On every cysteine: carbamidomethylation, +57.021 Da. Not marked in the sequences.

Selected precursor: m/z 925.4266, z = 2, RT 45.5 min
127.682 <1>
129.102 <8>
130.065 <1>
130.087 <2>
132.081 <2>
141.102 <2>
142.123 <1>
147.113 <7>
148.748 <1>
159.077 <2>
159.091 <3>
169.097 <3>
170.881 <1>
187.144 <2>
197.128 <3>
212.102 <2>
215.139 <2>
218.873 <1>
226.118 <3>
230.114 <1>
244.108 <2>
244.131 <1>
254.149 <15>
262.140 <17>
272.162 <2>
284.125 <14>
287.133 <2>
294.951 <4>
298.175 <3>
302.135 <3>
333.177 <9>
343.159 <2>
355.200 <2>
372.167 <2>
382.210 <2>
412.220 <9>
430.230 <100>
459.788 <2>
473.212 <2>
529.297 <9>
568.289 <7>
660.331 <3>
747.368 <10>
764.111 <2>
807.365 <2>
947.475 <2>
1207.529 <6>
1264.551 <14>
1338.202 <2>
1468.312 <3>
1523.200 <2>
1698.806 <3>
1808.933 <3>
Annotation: 430.23 is y_4 | 262.14 is y_2 | 284.13 is internal PAD | 747.37 is y_7 | 529.30 is y_5 | 333.18 is y_3 | 412.22 is y_4-H2O | 129.10 is a_1 | 147.11 is y_1 | 159.09 is imm W | 197.13 is internal VP | 169.10 is internal PA | 660.33 is y_6 | 287.13 is internal TGAG | 244.11 is internal GW | 947.48 is y_9 | 212.10 is internal TGA-H2O | 372.17 is internal GAGW | 141.10 is internal PA-CO | 130.09 is y_1-NH3 | 159.08 is internal TG | 244.13 is y_2-H2O | 230.11 is internal TGA
Possible sequences:
1. (+43.01)-LTGAGWGGCTVSMVPADK (confidence 90%)
Elemental formula: C78H124N22O26S2
Error: -6.1 ppm
Neutral mass: 1848.839 Da
Order not shown by the fragments: L1-C9, T10-V11

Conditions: The sample was taken from Homo sapiens. Cleavage enzyme: trypsin. Fragmentation mode: HCD.